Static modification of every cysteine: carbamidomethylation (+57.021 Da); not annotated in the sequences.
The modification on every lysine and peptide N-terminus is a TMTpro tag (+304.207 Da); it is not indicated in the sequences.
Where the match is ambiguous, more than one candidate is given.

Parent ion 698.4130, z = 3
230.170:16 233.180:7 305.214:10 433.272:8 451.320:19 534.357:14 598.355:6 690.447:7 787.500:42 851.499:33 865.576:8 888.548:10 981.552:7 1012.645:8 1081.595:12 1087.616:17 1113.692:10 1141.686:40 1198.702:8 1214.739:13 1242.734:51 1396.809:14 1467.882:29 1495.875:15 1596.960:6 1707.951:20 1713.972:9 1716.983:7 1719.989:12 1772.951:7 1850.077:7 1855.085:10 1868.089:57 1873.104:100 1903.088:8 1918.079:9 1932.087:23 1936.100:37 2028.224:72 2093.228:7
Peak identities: y1 +K at 451.320, y2 +M(ox) at 598.355, y5 +PGV at 851.499, y7 +ET at 1081.595, b1 +Q at 433.272, b2 +K at 865.576, b3 +F at 1012.645, b4 +E at 1141.686, b5 +T at 1242.734, b7 +PG at 1396.809, b8 +V at 1495.875, y2-CH4SO at 534.357, y4-CH4SO at 690.447, y5-CH4SO at 787.500, y6-CH4SO at 888.548, y9-CH4SO at 1596.960, a4 at 1113.692, a5 at 1214.739, a8 at 1467.882, p at 2093.228, cleaved tag at 305.214
What it could be:
1. QKFETPGVM(ox)K [99%]
Chemical formula: C76[13C]21H160N16[15N]6O25S; Theoretical neutral mass: 2092.2172 Da; Cleavages seen: 8 of 9; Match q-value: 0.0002

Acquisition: Taxonomy: Rattus norvegicus. The sample: material: hippocampus; time: young adult (8 weeks old at start); tmt mix: ethanol gavage and water gavage rats; fraction: 13. Proteins were cut into peptides with trypsin. Acquisition was done on Q Exactive HF.